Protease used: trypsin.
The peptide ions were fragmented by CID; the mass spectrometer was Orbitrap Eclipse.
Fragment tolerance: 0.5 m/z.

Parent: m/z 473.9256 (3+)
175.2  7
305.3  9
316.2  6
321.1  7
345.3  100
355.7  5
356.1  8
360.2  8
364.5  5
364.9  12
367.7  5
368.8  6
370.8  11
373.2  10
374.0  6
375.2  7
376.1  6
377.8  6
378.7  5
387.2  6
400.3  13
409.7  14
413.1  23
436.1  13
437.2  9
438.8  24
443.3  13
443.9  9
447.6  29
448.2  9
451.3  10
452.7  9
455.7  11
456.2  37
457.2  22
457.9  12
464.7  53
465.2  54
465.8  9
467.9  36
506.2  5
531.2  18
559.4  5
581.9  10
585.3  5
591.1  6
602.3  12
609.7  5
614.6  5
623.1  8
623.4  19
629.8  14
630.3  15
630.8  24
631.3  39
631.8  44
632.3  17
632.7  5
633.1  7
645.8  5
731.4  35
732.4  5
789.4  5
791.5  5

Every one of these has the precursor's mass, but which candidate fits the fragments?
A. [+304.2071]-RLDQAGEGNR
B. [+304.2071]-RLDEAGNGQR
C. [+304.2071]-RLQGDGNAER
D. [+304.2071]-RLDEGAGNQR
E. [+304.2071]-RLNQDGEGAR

B
The matched b and y ions number 5 for A, 9 for B, 3 for C, 7 for D and 4 for E.

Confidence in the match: confident
Interpreted peaks:
ion	m/z
y1	175.2
b3^2+	345.3
y3	360.2
b4^2+	409.7
y4-H2O	456.2
b6-H2O^2+	464.7
p-H2O^3+	467.9
y5	531.2
b8^2+	559.4
y6	602.3
b9^2+	623.4
y7	731.4
y7 iso1	732.4